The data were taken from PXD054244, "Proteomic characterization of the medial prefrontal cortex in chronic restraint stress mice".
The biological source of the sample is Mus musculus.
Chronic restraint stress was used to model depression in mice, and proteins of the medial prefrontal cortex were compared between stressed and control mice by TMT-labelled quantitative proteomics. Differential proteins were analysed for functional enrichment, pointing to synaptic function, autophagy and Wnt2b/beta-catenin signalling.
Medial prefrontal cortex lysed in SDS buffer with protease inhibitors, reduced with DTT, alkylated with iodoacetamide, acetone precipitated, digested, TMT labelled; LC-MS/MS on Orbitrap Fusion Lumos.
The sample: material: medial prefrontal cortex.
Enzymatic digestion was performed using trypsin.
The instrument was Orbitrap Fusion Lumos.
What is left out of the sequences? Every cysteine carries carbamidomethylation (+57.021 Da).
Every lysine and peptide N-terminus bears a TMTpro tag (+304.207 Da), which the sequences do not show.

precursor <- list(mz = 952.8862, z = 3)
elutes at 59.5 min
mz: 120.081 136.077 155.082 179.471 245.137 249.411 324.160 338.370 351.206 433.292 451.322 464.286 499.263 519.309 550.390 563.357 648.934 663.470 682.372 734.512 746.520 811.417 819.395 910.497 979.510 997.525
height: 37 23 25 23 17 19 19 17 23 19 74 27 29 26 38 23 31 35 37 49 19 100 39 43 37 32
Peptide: DVYEVSISEFSPPGVLVAIVK
ID confidence: almost certain
Modifications: only the fixed ones
Chemical formula: C121[13C]14H216N24[15N]4O38
Calculated monoisotopic mass: 2855.6181 Da
Matched intensity: 77%
Cleavages seen: 10 of 20
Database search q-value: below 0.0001
Taxon: Mus musculus
Neutral mass: 2855.637 Da
Order taken from the database: D1-V2, I7-S11, P12-V17
Identified fragments: 120.081 immonium F | 136.077 immonium Y | 155.082 int. PG | 351.206 int. PPGV | 451.322 y1 | 464.286 int. PPGVL | 519.309 b2 | 550.390 y2 | 563.357 int. PPGVLV | 648.934 y10 2+ | 663.470 y3 | 682.372 b3 | 734.512 y4 | 811.417 b4 | 910.497 b5 | 979.510 b6-H2O | 997.525 b6